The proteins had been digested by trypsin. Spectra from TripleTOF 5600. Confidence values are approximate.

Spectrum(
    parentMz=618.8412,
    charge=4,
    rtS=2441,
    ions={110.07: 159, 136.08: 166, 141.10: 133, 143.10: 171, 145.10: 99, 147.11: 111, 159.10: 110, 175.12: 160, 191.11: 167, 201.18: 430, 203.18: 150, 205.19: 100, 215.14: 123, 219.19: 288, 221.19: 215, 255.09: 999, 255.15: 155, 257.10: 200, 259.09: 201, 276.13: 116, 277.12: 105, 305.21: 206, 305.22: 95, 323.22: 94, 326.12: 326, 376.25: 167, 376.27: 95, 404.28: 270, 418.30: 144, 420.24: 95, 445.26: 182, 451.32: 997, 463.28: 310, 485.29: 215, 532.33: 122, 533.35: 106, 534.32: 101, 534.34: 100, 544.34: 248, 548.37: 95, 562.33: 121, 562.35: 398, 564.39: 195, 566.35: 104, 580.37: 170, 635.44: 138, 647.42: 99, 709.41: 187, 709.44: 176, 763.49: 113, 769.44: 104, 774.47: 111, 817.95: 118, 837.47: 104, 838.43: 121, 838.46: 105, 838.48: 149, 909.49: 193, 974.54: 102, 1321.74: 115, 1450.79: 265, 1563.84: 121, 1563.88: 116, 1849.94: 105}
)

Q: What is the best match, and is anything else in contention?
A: [+304.2054]-ASVFEAIEEEDRVIEK[+304.2054]
Certainty: secure

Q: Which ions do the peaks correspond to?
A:
376.25 → b1
445.26 → b2-H2O
451.32 → y1
463.28 → b2
532.33 → y6 2+
544.34 → b3-H2O
562.35 → b3
580.37 → y2
709.41 → b4
817.95 → y11 2+
838.46 → b5
909.49 → b6
1321.74 → y8
1450.79 → y9
1563.84 → y10

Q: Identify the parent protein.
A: Uncharacterized protein (Ahy_A09g041756, A0A445BDV2), residues 34 to 49; it is shared, with other genes numbering 1.

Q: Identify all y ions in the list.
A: y1, y2, y6, y8, y9, y10 and y11.